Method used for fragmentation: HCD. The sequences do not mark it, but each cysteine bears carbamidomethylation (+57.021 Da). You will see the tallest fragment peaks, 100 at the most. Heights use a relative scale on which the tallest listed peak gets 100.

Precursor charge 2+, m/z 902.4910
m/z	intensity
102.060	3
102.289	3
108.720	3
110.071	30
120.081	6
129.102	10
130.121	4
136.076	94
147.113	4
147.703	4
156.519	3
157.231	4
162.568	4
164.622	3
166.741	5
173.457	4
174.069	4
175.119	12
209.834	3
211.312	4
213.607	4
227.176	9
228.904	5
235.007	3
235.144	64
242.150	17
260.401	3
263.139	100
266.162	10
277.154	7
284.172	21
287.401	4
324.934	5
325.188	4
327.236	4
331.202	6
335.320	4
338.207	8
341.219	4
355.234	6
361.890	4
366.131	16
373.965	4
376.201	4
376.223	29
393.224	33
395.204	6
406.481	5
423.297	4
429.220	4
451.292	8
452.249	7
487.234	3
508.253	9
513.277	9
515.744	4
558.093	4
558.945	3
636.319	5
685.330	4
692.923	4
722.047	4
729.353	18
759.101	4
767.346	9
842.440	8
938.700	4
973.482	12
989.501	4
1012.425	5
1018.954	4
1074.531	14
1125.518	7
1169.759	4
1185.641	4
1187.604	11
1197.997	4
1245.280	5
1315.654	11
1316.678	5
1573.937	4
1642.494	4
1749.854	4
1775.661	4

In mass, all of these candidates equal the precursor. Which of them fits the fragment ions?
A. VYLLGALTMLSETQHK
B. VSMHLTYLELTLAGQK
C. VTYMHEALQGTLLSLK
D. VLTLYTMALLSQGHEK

VYLLGALTMLSETQHK, labeled A. b and y ions with a match: 12 for A, 3 for B, 1 for C and 2 for D.

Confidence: 0.99
Labelled peaks: 147.113 -> y1 | 284.172 -> y2 | 513.277 -> y4 | 729.353 -> y6 | 842.440 -> y7 | 973.482 -> y8 | 487.234 -> y8²⁺ | 1074.531 -> y9 | 1187.604 -> y10 | 1315.654 -> y12 | 263.139 -> b2 | 376.223 -> b3 | 129.102 -> y1-H2O | 266.162 -> y2-H2O | 395.204 -> y3-NH3 | 235.144 -> a2 | 227.176 -> int. LL | 242.150 -> int. LGA | 277.154 -> int. YL | 355.234 -> int. LLGA | 110.071 -> imm. H | 136.076 -> imm. Y